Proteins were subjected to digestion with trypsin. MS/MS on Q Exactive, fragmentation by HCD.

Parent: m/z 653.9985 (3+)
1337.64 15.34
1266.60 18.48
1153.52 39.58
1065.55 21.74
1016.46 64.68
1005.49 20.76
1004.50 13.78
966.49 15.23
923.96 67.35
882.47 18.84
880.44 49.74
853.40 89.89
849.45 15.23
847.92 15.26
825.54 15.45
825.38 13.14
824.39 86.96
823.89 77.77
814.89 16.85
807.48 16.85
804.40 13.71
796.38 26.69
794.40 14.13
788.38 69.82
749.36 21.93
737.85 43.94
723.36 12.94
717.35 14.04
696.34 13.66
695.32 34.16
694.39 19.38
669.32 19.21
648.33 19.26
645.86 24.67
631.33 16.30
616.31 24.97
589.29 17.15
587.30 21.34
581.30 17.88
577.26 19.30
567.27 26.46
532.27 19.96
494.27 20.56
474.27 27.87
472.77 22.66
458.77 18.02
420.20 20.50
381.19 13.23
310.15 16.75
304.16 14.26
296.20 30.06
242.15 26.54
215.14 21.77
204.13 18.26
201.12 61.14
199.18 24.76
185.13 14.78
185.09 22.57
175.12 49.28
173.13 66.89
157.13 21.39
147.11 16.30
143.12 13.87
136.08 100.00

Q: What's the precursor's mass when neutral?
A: The calculation (m/z − 1.00728) × 3 returns 1958.974 Da.

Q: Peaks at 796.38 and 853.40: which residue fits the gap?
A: The difference is 57.02, which corresponds to glycine (G), residue mass 57.02.

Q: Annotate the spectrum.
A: {"y1": 175.12, "y4": 420.20, "y5": 567.27, "y7": 695.32, "y8": 796.38, "y9": 853.40, "y10": 1016.46, "y11": 1153.52, "y11^2": 577.26, "y12": 1266.60, "y13": 1337.64, "y13^2": 669.32, "y14^2": 737.85, "y15^2": 788.38, "y16^2": 823.89, "y17^2": 880.44, "y17^3": 587.30, "y18^2": 923.96, "y18^3": 616.31, "b2": 201.12, "b7": 694.39, "b9^2": 472.77, "y16-18^2": 814.89, "b3-18": 296.20, "a2": 173.13, "internal IA-28": 157.13, "internal IA": 185.13, "internal ATH": 310.15, "internal ATHA": 381.19, "imm. Y": 136.08, "y16^2 13C": 824.39}

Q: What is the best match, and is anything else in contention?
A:
1. ISIATHALHYGTGAFGGMR [0.99]